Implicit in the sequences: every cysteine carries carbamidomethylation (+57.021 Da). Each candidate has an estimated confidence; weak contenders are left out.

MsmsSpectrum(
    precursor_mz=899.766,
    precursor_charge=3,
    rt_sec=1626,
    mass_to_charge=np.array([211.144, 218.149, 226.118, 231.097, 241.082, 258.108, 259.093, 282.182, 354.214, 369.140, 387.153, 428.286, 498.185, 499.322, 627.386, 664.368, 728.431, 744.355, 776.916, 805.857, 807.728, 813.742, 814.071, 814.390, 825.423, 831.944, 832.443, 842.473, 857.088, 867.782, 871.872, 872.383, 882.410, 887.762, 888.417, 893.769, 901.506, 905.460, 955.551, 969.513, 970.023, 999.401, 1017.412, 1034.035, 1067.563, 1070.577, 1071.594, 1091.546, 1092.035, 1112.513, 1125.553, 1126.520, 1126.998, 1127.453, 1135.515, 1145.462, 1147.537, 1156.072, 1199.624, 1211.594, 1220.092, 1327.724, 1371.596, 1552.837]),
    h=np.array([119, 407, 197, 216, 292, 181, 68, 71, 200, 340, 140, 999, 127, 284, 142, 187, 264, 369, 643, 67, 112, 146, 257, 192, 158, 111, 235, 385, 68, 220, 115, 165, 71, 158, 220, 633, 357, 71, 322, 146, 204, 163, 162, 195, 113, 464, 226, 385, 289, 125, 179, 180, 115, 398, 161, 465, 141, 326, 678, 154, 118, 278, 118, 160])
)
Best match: EEQEDEKEQPQKEDLNTQAPIAK
Est. probability: 99%
Other possibilities: none close
Modified residues: none; Molecular formula: C112H181N31O46; Theoretical neutral mass: 2696.2777 Da; Backbone bonds with an ion: 18 of 22; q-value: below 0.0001; Precursor neutral mass: 2696.276 Da; Order taken from the database: P10-Q11, P20-I21, A22-K23
Peaks accounted for:
mz,ion
218.149,y2
428.286,y4
499.322,y5
627.386,y6
728.431,y7
842.473,y8
955.551,y9
1070.577,y10
1199.624,y11
1327.724,y12
664.368,y12++
1552.837,y14
776.916,y14++
905.460,y16++
969.513,y17++
1034.035,y18++
1091.546,y19++
1156.072,y20++
1220.092,y21++
259.093,b2
387.153,b3
1017.412,b8
1145.462,b9
871.872,b14++
1135.515,b19++
831.944,y15-H2O++
832.443,y15-NH3++
1211.594,y21-NH3++
241.082,b2-H2O
369.140,b3-H2O
498.185,b4-H2O
999.401,b8-H2O
1127.453,b9-H2O
805.857,b13-NH3++
1126.520,b19-H2O++
1126.998,b19-NH3++
231.097,a2
893.769,parent-H2O+++
211.144,int(PI)
226.118,int(QP)
258.108,int(EQ)
282.182,int(API)
354.214,int(PQK)
970.023,y17++ M+1

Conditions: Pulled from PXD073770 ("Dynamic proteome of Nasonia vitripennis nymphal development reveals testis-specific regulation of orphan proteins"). Sample organism: Nasonia vitripennis. The proteins were cleaved with trypsin. MS/MS acquired on Q Exactive HF.